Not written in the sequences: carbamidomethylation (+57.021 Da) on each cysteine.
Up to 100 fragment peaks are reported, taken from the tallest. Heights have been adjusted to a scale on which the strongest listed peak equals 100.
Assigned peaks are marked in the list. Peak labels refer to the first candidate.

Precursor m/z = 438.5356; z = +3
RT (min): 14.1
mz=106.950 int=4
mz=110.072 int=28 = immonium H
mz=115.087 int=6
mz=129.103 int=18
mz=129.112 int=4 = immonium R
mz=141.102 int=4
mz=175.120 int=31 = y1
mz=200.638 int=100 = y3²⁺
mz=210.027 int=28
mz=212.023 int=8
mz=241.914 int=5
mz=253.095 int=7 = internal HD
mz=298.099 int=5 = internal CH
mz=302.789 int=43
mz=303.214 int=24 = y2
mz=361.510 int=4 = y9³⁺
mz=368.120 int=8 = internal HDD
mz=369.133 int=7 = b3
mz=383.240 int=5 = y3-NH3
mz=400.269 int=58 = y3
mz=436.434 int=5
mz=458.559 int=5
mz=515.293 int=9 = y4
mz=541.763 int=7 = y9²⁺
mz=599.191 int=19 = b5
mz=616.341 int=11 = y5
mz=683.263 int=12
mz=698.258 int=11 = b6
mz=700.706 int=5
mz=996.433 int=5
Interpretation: ACHDDVTDPKR
ID confidence: confident, 99%
Chemical formula: C52H84N18O20S
Error: +1.5 ppm
Intensity explained: 70%
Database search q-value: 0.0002

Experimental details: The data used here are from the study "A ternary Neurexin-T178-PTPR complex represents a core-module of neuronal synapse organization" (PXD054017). Species in the dataset: Mus musculus and Rattus norvegicus. The digestion used trypsin. Dissociation method: HCD.